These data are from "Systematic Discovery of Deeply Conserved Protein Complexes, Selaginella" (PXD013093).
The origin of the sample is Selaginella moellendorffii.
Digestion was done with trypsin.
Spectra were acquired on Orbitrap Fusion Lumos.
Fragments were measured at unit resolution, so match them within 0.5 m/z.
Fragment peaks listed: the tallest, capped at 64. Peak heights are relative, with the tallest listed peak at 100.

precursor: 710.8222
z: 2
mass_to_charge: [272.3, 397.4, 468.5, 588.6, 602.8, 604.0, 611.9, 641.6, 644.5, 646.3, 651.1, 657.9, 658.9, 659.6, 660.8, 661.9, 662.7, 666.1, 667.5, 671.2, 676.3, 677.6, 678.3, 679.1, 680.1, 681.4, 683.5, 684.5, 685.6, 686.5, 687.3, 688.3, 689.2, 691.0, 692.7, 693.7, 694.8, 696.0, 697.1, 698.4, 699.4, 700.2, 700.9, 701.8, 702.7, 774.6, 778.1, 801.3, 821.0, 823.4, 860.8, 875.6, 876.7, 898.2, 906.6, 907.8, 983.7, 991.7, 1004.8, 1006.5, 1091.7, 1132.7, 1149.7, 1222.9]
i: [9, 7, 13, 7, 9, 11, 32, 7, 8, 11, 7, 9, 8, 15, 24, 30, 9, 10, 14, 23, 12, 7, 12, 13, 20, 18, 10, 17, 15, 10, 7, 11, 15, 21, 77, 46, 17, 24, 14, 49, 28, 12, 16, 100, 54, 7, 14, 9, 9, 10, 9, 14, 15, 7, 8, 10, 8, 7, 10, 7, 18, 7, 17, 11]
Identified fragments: y2 = 272.3, y11 2+ = 611.9, y6-H2O = 641.6, y6 = 659.6, precursor-H2O 2+ = 701.8, y7 = 774.6, y8 = 875.6, b9 = 991.7, y9 = 1004.8, y10 = 1091.7, b11-NH3 = 1132.7, b11 = 1149.7, y11 = 1222.9
Best candidate: VVMSETDDNGTPR
Assignment confidence: 99%
Mods: none
Theoretical neutral mass: 1419.6300 Da
Precursor error: -0.1 ppm
Share of listed intensity explained: 23%
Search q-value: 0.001
Stretches of unproven order: D8-N9, G10-T11, P12-R13